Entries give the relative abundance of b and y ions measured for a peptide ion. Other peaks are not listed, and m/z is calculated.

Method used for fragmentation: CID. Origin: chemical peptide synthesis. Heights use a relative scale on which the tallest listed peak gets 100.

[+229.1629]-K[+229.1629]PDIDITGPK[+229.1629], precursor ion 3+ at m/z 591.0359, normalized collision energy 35
237.168 2 y2^2
294.218 5 b1^2
376.276 7 y1
400.258 85 b3^2
430.258 2 y6^2
456.800 5 b4^2
473.328 20 y2
514.313 100 b5^2
530.350 24 y3
570.855 20 b6^2
621.379 19 b7^2
631.398 27 y4
649.890 18 b8^2
744.482 32 y5
799.508 5 b3
859.509 5 y6
972.593 22 y7
1027.619 3 b5
1140.703 2 b6
1184.672 4 y9

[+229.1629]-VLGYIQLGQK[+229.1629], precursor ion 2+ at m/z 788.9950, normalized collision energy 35
329.239 53 b1
376.276 40 y1
442.323 48 b2
458.295 2 y6^2
499.344 34 b3
504.334 15 y2
561.356 100 y3
624.879 5 y9^2
662.407 72 b4
674.440 52 y4
775.492 54 b5
802.498 43 y5
903.550 46 b6
915.582 43 y6
1016.634 45 b7
1073.656 13 b8
1078.646 23 y7
1135.667 80 y8
1201.714 24 b9
1248.751 75 y9

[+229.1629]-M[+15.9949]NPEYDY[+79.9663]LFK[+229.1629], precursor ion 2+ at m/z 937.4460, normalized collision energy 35
376.276 24 y1
377.206 15 b1
491.249 37 b2
523.344 16 y2
636.428 9 y3
692.325 4 y8^2
717.344 18 b4
879.458 100 y4
880.407 35 b5
994.485 14 y5
995.434 54 b6
1157.548 33 y6
1238.464 4 b7
1286.591 7 y7
1351.548 10 b8
1383.644 90 y8
1497.686 21 y9
1498.616 30 b9

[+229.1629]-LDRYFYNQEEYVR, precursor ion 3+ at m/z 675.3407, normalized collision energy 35
274.187 2 y2
307.695 4 b3^2
343.254 3 b1
389.226 2 b4^2
437.251 19 y3
458.281 17 b2
462.761 5 b5^2
544.292 6 b6^2
566.293 21 y4
601.314 16 b7^2
614.382 1 b3
665.343 7 b8^2
695.336 11 y5
729.864 45 b9^2
777.446 1 b4
783.870 36 y11^2
794.386 100 b10^2
823.394 10 y6
841.384 5 y12^2
875.917 61 b11^2
924.514 4 b5
925.452 28 b12^2
937.437 12 y7
1087.577 2 b6
1100.501 6 y8
1201.620 1 b7
1247.569 2 y9
1410.632 3 y10
1587.764 1 b10

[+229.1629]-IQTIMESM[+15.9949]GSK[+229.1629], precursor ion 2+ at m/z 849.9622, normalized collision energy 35
343.254 49 b1
376.276 26 y1
377.702 4 y5^2
463.308 12 y2
471.313 45 b2
507.743 1 y7^2
520.329 33 y3
564.286 1 y8^2
572.361 47 b3
614.809 2 y9^2
667.365 30 y4
678.839 4 y10^2
685.445 81 b4
754.397 51 y5
816.485 76 b5
883.439 21 y6
945.528 100 b6
1014.480 75 y7
1032.560 31 b7
1127.564 21 y8
1179.595 11 b8
1228.611 35 y9
1236.617 4 b9
1323.649 12 b10
1356.670 39 y10

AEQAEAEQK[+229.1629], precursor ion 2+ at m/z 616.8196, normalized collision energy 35
201.087 8 b2
329.146 24 b3
352.711 2 y4^2
376.276 100 y1
400.183 23 b4
417.232 1 y5^2
452.750 2 y6^2
504.334 89 y2
516.780 67 y7^2
529.225 58 b5
581.301 25 y8^2
600.262 98 b6
633.377 94 y3
704.414 93 y4
729.305 66 b7
833.457 38 y5
857.364 42 b8
904.494 28 y6
1032.552 3 y7

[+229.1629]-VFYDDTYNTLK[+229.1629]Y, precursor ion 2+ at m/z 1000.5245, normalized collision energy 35
329.239 12 b1
476.307 13 b2
539.339 17 y2
639.370 9 b3
652.423 8 y3
753.471 12 y4
754.397 61 b4
867.514 15 y5
869.424 69 b5
909.988 100 b11^2
970.472 9 b6
1030.577 11 y6
1131.625 59 y7
1133.535 9 b7
1246.652 48 y8
1247.578 29 b8
1348.626 7 b9
1361.679 15 y9
1461.710 9 b10
1524.742 13 y10
1671.810 26 y11

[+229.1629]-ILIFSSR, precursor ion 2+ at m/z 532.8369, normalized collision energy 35
175.119 16 y1
248.629 7 y4^2
262.151 3 y2
343.254 56 b1
349.183 6 y3
456.338 45 b2
496.251 23 y4
569.422 64 b3
609.336 30 y5
716.491 59 b4
722.420 100 y6
803.523 39 b5
890.555 20 b6

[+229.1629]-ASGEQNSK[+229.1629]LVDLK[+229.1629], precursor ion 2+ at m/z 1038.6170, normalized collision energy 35
376.276 11 y1
388.239 1 b2
445.261 1 b3
489.360 71 y2
574.303 8 b4
587.402 2 y6^2
604.387 15 y3
630.851 5 b8^2
687.393 8 b9^2
702.362 4 b5
703.455 8 y4
736.927 8 b10^2
751.969 6 y9^2
794.441 70 b11^2
816.405 18 b6
845.001 5 y11^2
850.983 9 b12^2
888.517 16 y12^2
903.437 3 b7
1173.797 4 y6
1260.829 14 y7
1373.779 11 b9
1374.872 9 y8
1472.847 18 b10
1502.931 5 y9
1587.874 100 b11
1688.995 2 y11
1700.958 6 b12
1776.027 3 y12

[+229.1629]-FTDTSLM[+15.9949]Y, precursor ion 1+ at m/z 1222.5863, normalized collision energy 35
377.239 4 b1
478.286 8 b2
593.313 81 b3
694.361 25 b4
745.307 1 y6
781.393 52 b5
846.355 2 y7
894.477 100 b6
1041.512 56 b7

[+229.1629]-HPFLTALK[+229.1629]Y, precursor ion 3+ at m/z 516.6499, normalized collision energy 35
306.179 15 b3^2
362.721 45 b4^2
367.229 15 b1
413.245 50 b5^2
448.763 100 b6^2
505.305 35 b7^2
539.339 70 y2
542.834 5 y7^2
591.360 15 y8^2
611.350 10 b3
652.423 55 y3
723.460 15 y4
724.434 15 b4
824.508 10 y5
825.482 5 b5

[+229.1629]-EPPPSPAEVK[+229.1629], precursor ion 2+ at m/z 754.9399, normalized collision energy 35
359.213 26 b1
376.276 6 y1
386.742 6 y5^2
430.258 1 y6^2
456.266 4 b2
475.344 8 y2
478.784 4 y7^2
527.311 41 y8^2
575.837 100 y9^2
604.387 4 y3
675.424 2 y4
737.403 2 b5
772.477 13 y5
859.509 3 y6
956.561 17 y7
1034.536 3 b8
1053.614 8 y8
1133.604 2 b9
1150.667 50 y9